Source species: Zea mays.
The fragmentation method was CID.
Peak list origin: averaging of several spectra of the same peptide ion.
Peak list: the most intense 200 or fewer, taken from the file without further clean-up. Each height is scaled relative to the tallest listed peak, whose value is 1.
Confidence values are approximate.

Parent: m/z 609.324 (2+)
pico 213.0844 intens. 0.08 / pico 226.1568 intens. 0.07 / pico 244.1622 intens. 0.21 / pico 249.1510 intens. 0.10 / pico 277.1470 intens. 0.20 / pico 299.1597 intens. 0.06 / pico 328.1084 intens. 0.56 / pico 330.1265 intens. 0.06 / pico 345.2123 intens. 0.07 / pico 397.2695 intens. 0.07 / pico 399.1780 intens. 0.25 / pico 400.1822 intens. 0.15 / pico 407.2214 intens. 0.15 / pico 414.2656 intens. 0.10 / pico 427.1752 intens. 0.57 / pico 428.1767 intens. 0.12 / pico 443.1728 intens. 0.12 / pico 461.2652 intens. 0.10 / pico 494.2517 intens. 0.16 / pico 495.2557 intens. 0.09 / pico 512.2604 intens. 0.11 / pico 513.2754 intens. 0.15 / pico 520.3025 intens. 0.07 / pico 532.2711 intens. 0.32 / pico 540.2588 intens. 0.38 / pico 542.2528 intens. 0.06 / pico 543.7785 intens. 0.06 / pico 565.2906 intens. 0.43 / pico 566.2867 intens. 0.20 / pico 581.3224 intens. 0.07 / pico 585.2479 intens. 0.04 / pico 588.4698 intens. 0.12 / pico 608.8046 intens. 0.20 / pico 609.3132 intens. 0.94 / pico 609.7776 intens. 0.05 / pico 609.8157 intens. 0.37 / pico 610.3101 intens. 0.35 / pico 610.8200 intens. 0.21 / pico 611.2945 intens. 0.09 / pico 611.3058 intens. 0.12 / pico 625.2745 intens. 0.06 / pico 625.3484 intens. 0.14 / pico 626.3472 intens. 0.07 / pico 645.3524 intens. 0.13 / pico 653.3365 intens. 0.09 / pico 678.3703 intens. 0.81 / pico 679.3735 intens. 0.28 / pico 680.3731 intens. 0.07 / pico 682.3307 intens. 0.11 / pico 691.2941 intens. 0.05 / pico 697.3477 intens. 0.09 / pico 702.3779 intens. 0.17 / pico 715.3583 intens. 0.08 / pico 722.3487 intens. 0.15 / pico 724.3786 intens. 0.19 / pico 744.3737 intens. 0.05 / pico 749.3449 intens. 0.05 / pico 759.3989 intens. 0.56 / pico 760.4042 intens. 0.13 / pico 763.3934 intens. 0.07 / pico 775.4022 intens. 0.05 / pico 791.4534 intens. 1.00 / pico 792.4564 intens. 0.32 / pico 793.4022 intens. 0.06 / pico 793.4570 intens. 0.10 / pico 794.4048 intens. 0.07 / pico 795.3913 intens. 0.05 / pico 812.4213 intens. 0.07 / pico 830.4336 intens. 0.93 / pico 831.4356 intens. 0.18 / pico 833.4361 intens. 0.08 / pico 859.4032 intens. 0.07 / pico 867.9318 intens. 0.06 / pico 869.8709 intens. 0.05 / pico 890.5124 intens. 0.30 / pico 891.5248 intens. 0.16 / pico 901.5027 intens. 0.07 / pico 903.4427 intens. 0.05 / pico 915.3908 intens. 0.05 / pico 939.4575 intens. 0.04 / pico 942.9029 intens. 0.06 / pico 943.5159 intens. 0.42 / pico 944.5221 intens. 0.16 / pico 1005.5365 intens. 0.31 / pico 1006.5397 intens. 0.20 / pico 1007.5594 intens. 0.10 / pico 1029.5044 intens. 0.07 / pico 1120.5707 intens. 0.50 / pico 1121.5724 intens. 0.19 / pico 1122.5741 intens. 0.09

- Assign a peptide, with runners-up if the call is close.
  1. PDDVILASYPK (prob. 0.99)

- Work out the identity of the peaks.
  213.0844 -> b_2, 244.1622 -> y_2, 328.1084 -> b_3, 330.1265 -> int. DDV, 397.2695 -> int. VILA, 399.1780 -> a_4, 400.1822 -> a_4 M+1, 407.2214 -> y_3, 427.1752 -> b_4, 428.1767 -> b_4 M+1, 494.2517 -> y_4, 495.2557 -> y_4 M+1, 512.2604 -> a_5, 540.2588 -> b_5, 565.2906 -> y_5, 566.2867 -> y_5 M+1, 609.3132 -> p^2, 609.8157 -> p^2 M+1, 610.3101 -> p^2 M+2, 610.8200 -> p^2 M+3, 625.3484 -> a_6, 626.3472 -> a_6 M+1, 653.3365 -> b_6, 678.3703 -> y_6, 679.3735 -> y_6 M+1, 680.3731 -> y_6 M+2, 724.3786 -> b_7, 791.4534 -> y_7, 792.4564 -> y_7 M+1, 793.4022 -> b_8-H2O, 793.4570 -> y_7 M+2, 890.5124 -> y_8, 891.5248 -> y_8 M+1, 1005.5365 -> y_9, 1006.5397 -> y_9 M+1, 1007.5594 -> y_9 M+2, 1120.5707 -> y_10, 1121.5724 -> y_10 M+1, 1122.5741 -> y_10 M+2

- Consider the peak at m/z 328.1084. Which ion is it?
  The peak at m/z 328.1084 comes from b_3, that is, the first 3 residues (PDD), charge 1+.

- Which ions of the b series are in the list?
  b2, b3, b4, b5, b6 and b7.